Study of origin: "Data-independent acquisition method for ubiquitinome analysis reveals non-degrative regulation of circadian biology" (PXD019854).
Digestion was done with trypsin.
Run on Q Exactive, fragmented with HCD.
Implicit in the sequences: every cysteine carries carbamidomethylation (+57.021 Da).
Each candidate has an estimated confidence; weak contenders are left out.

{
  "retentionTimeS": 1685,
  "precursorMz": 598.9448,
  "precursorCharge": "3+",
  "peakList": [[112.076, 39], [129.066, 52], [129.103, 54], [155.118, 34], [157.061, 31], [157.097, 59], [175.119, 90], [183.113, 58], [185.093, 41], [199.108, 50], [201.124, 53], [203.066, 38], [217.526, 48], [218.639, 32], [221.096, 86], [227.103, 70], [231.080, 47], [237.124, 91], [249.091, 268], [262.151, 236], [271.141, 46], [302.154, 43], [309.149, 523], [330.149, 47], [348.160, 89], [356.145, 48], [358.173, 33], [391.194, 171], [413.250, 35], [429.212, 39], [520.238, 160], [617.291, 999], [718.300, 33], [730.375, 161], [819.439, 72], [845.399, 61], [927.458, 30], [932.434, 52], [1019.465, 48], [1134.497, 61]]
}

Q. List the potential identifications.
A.
#1 M(ox)TVAK(gg)DSSDLPEESR | confident

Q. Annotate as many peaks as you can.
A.
  175.119 y1
  262.151 y2
  391.194 y3
  520.238 y4
  617.291 y5
  309.149 y5++
  730.375 y6
  845.399 y7
  932.434 y8
  1019.465 y9
  1134.497 y10
  249.091 b2
  348.160 b3
  185.093 b2-CH4SO
  231.080 b2-H2O
  330.149 b3-H2O
  221.096 a2
  183.113 internal TV-H2O
  199.108 internal PE-CO
  201.124 internal TV
  203.066 internal DS
  227.103 internal PE
  356.145 internal PEE
  358.173 internal K(gg)D
  413.250 internal VAK(gg)
  429.212 internal AK(gg)D

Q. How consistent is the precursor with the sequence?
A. Taking 598.9440 as the calculated m/z, the error equals +1.3 ppm.

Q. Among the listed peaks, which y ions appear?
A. y1, y2, y3, y4, y5, y6, y7, y8, y9 and y10.